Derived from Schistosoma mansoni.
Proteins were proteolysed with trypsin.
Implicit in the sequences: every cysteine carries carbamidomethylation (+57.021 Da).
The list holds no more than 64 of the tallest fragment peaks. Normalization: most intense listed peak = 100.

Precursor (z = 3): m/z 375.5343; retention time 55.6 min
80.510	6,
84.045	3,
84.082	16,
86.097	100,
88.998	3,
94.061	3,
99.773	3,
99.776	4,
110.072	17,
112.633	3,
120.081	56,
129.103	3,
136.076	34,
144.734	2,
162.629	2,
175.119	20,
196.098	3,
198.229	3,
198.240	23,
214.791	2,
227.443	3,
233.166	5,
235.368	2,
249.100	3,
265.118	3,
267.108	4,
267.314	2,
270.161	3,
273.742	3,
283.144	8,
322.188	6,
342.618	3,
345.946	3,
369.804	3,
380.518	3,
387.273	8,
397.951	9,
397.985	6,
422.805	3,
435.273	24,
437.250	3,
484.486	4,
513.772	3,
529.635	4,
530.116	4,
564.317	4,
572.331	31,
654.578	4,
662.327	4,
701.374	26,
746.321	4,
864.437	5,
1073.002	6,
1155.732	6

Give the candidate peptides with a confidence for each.
LFYEHLFR
Probability correct: 0.99

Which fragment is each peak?
* 84.045 = imm E-18
* 86.097 = imm L/I
* 110.072 = imm H
* 120.081 = imm F
* 136.076 = imm Y
* 175.119 = y1
* 233.166 = a2
* 249.100 = int. EH-18
* 267.108 = int. EH
* 322.188 = y2
* 435.273 = y3
* 572.331 = y4
* 701.374 = y5
* 864.437 = y6

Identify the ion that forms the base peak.
m/z 86.097 is assigned as imm L/I, that is, the immonium ion of leucine or isoleucine.